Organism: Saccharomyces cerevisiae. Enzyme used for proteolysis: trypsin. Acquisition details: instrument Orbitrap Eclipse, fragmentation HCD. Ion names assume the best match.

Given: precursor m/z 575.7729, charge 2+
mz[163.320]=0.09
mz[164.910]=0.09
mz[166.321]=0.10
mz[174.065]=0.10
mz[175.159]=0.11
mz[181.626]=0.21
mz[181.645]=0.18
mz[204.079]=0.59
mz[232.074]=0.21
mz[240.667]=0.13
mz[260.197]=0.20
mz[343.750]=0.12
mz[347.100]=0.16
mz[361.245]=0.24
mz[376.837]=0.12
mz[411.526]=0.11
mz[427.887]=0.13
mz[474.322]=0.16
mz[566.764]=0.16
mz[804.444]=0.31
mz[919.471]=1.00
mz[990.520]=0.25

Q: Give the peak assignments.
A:
a(2) 204.08
b(2) 232.07
y(2) 260.20
b(3) 347.10
y(3) 361.25
y(4) 474.32
prec-H2O++ 566.76
y(7) 804.44
y(8) 919.47
y(9) 990.52

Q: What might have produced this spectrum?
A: C[+57.0215]ADSNEITLK
Confidence: 0.99

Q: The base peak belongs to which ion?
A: The peak at m/z 919.471 belongs to y(8), i.e. the last 8 residues (DSNEITLK), charge 1+.

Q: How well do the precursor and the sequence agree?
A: -2.0 ppm, based on a calculated m/z of 575.7741.